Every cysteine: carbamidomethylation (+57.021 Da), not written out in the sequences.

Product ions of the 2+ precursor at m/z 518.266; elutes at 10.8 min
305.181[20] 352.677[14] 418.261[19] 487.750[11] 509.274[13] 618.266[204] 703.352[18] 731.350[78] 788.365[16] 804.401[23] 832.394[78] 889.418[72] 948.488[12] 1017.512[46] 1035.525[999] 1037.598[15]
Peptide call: SRVCDLTGK
Estimated probability: 99%
Theoretical neutral mass: 1034.5179 Da
Share of listed intensity explained: 93%
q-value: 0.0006
From protein: Large ribosomal subunit protein bL28 (rpmB, A5F9Z1)
Protein positions: 2-10
Precursor neutral mass: 1034.517 Da
Residues the ladder does not order: R2-D5
Fragment annotation: 305.181 y3, 418.261 y4, 618.266 b5, 703.352 a6, 731.350 b6, 804.401 a7, 832.394 b7, 889.418 b8, 948.488 y8, 1035.525 prec

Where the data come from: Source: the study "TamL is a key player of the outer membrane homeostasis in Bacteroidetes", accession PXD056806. Species sampled: Flavobacterium johnsoniae. The sample: medium: CYE medium. Protease for the digest: trypsin. The instrument in this experiment was timsTOF Pro.